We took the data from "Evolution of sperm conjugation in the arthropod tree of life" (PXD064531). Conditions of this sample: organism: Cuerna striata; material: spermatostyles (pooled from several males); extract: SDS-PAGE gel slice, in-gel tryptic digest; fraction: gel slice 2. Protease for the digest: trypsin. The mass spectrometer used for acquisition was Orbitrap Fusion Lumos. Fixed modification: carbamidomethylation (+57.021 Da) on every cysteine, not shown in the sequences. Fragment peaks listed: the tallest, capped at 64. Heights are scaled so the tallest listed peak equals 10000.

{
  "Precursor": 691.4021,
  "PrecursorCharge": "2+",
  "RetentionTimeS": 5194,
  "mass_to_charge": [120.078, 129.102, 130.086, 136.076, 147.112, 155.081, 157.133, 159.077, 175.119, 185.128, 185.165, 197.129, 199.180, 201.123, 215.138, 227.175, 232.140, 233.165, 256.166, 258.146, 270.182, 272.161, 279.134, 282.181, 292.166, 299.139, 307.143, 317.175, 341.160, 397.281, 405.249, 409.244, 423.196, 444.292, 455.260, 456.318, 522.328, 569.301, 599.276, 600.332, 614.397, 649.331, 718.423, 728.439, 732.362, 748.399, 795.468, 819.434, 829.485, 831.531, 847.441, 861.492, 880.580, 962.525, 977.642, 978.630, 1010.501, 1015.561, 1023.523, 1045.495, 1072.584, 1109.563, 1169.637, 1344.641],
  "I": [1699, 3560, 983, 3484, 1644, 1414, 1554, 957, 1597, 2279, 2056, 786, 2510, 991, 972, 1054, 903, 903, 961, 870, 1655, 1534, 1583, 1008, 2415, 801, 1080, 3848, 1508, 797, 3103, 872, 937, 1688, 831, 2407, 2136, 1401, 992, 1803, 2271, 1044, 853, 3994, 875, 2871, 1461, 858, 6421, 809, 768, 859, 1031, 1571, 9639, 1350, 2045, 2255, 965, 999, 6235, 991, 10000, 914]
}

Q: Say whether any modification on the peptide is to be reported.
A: The answer is no.

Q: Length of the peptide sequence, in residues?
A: Its length is 13 residues.

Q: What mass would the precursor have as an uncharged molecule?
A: Using (m/z − 1.00728) × 2, the mass is 1380.790 Da.

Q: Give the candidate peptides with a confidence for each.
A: IVPGWTNGIVIGR
Estimated confidence: high
Next best: none close

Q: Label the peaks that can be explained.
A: {"y1": 175.119, "y2": 232.140, "y4": 444.292, "y6": 614.397, "y7": 728.439, "y8": 829.485, "y9": 1015.561, "y10": 1072.584, "y11": 1169.637, "a2": 185.165, "internal GIV": 270.182, "internal PGW": 341.160}
Likely interfering peptide: ALAYTIVQTLCK (2+), giving y1 147.112, b2 185.128, b3 256.166, y2 307.143, y5 649.331, y6 748.399, y8 962.525